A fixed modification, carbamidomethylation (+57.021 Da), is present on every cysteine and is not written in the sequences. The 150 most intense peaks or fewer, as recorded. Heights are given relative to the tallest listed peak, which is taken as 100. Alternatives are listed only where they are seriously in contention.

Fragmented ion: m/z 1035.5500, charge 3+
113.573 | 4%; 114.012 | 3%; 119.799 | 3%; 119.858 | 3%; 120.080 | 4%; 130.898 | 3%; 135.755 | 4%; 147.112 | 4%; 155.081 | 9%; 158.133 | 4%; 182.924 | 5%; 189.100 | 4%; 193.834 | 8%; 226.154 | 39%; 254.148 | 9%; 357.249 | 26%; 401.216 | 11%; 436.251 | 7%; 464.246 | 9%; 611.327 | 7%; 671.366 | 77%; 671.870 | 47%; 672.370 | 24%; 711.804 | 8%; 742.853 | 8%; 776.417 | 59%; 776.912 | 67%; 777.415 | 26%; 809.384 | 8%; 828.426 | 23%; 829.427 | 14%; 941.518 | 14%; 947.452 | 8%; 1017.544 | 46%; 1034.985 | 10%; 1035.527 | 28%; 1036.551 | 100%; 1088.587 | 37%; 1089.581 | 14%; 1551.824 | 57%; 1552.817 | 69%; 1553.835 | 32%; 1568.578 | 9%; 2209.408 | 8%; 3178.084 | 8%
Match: YIRDILDM(ox)KESRQVPGVFLYNGHPIK 0.60
Measured neutral mass: 3103.628 Da
Assignments: 120.080 immonium F, 147.112 y1, 155.081 internal-PG, 254.148 internal-VPG, 357.249 y3, 401.216 internal-PGVF, 671.366 y12^2+, 671.870 y12^2+ iso1, 672.370 y12^2+ iso2, 776.417 y14-17^2+, 776.912 y14-17^2+ iso1, 777.415 y14-17^2+ iso2, 828.426 y7, 829.427 y7 iso1, 941.518 y8, 1088.587 y9, 1089.581 y9 iso1, 1551.824 y14-17, 1552.817 p^2+

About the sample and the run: The sample was prepared from Homo sapiens. Fragmentation was carried out by HCD.